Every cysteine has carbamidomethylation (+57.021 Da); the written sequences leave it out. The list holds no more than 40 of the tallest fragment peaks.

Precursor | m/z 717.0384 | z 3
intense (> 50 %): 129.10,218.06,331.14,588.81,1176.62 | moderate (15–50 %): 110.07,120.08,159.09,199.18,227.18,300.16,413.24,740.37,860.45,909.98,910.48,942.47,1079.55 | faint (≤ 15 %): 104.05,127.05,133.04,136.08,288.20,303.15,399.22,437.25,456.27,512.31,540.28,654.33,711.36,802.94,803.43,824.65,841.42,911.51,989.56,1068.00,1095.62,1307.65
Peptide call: CGLVDALLMPPNKPYSFAR
Probability: 0.90
Mods: only the fixed ones; Formula: C97H153N25O26S2; Matched intensity: 74%; From protein: tRNA (carboxymethyluridine(34)-5-O)-methyltransferase ALKBH8 (ALKBH8, Q96BT7); Position in protein: 68-86; Taxon: Homo sapiens; Residues whose order the peaks leave open: C1-G2, A6-L8, P11-K13, P14-R19
What each peak is: {"104.05": "immonium M", "120.08": "immonium F", "133.04": "a1", "136.08": "immonium Y", "199.18": "LL-CO internal", "218.06": "b2", "227.18": "LL internal", "300.16": "DAL internal", "303.15": "a3", "331.14": "b3", "399.22": "LVDA internal", "413.24": "DALL internal", "437.25": "PPNK internal", "540.28": "y9^2", "588.81": "y10^2", "654.33": "y11^2", "711.36": "parent-NH3^3", "740.37": "y6", "802.94": "y14^2", "803.43": "y14^2+i", "860.45": "y15^2", "909.98": "y16^2", "910.48": "y16^2+i", "1079.55": "y9", "1176.62": "y10", "1307.65": "y11"}

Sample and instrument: Sampled organism(s): Homo sapiens. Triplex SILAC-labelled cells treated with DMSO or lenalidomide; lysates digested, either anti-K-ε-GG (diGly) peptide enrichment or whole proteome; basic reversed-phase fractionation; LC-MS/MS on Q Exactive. The protease used was trypsin. Tandem mass spectra were obtained by HCD.